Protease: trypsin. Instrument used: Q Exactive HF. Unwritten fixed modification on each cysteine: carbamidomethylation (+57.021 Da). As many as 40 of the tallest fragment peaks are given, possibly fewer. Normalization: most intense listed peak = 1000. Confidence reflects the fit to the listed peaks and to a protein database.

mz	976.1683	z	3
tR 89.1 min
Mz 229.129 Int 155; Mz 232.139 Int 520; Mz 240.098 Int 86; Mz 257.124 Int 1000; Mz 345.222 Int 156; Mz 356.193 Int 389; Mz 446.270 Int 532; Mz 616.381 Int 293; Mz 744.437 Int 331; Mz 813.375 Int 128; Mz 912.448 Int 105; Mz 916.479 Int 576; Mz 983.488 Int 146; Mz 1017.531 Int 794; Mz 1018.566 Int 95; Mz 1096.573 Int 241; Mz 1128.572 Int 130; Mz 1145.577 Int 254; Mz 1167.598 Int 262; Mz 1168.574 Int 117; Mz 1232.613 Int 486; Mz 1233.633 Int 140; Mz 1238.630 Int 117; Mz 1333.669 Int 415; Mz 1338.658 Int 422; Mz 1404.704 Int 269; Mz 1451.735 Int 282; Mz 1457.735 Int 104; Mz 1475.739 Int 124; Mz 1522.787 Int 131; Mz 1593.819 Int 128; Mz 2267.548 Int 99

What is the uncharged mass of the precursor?
(m/z − 1.00728) × 3 = 2925.483 Da.

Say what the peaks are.
y2 +GR	232.139
y3 +L	345.222
y4 +T	446.270
y6 +GL	616.381
y7 +Q	744.437
y9 +GD	916.479
y10 +T	1017.531
y11 +Q	1145.577
y12 +S	1232.613
y13 +T	1333.669
y14 +A	1404.704
y15 +A	1475.739
b3 +NAA	257.124
b4 +V	356.193
b11	1168.574
b13 +VA	1338.658
b14 +I	1451.735
b15 +A	1522.787
b16 +A	1593.819
y11-NH3	1128.572
y15-H2O	1457.735
b3-NH3	240.098
a3	229.129

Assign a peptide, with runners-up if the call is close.
NAAVPTDRIDDVAIAATSQTGDQGLTLGR
P(correct): 99%

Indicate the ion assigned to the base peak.
The signal at m/z 257.124 is annotated b3: the first 3 residues (NAA), charge 1+.

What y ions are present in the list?
y2, y3, y4, y6, y7, y9, y10, y11, y12, y13, y14 and y15.

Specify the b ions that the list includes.
b3, b4, b11, b13, b14, b15 and b16.